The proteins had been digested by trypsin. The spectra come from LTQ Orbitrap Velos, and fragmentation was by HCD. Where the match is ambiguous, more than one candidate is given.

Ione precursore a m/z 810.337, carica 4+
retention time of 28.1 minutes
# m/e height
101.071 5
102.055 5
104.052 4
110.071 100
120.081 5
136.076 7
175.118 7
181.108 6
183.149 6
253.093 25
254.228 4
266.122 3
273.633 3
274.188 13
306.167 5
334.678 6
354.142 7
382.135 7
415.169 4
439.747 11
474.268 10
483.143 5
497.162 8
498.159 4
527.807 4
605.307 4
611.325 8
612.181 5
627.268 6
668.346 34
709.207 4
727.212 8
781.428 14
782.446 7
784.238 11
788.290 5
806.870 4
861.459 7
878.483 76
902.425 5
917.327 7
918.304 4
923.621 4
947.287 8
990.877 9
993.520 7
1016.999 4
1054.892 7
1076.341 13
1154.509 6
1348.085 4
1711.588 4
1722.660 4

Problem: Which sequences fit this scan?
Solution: {"[+42.0106]-SDHDDDGYEMPDREEFQHDPLGHAEVR": "very strong, 99%"}

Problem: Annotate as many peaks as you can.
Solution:
y1 175.118
y2 274.188
y4 474.268
y5 611.325
y5^2+ 306.167
y6 668.346
y6^2+ 334.678
y7 781.428
y8 878.483
y8^2+ 439.747
y9 993.520
b3 382.135
b4 497.162
b5 612.181
b6 727.212
b7 784.238
b9 1076.341
b13^2+ 788.290
b15^2+ 917.327
b17^2+ 1054.892
y8-NH3 861.459
b6-H2O 709.207
a1 102.055
a3 354.142
internal DH 253.093
internal DHDD 483.143
internal PLGHAE 605.307
internal PDREE 627.268
imm(Q) 101.071
imm(M) 104.052
imm(H) 110.071
imm(F) 120.081
imm(Y) 136.076